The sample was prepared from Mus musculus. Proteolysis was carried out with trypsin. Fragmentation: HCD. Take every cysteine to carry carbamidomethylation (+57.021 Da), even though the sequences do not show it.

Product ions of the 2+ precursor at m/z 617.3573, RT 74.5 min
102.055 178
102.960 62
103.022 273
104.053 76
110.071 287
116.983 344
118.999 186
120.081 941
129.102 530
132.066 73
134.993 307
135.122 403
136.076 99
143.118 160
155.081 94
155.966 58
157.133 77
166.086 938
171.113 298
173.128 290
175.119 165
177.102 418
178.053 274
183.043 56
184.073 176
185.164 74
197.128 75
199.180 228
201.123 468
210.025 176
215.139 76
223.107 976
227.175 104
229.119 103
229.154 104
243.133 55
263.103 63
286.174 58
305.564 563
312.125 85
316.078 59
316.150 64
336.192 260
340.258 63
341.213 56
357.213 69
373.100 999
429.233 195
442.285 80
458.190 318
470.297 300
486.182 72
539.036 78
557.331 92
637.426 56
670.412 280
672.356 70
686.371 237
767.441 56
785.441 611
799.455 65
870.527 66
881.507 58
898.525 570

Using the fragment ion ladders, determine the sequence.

At charge 2+, a precursor m/z of 617.3573 gives a neutral mass of 1232.700 Da.

y series, reading in from the C-terminus, initial value water plus a proton (19.018):
y1 166.086: +147.068 = F
y2 223.107: +57.021 = G
y3 336.192: +113.085 = L/I
MH+ - last y ion: 897.52 = an unread stretch

b ladder, read from the N-terminal end, beginning with a proton (1.007):
b2 229.119: +228.112 = a mass that would fit D + L/I, or E + V, or M + P
b3 357.213: +128.094 = K
b4 470.297: +113.084 = L/I
b6 686.371: +216.074 = a mass that would fit D + T, or E + S
b7 785.441: +99.070 = V
b8 898.525: +113.084 = L/I
(MH+ - H2O) less the final b ion: 317.17 = an unread stretch

Result: [228.112 Da]KL[216.074 Da]VLLGF, incomplete where a mass is shown. L = Leu or Ile.

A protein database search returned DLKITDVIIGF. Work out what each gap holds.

Gap 228.112 -> DL (228.111)
Gap 216.074 -> TD (216.075)
Peptide mass: 1232.702 Da (calculated).

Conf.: 0.99
Peaks accounted for: y1 166.09; y2 223.11; y3 336.19; b2 229.12; b3 357.21; b4 470.30; b5²⁺ 286.17; b6 686.37; b7 785.44; b8 898.53; a2 201.12; a8 870.53; internal TDV 316.15; internal ITDV 429.23; immonium F 120.08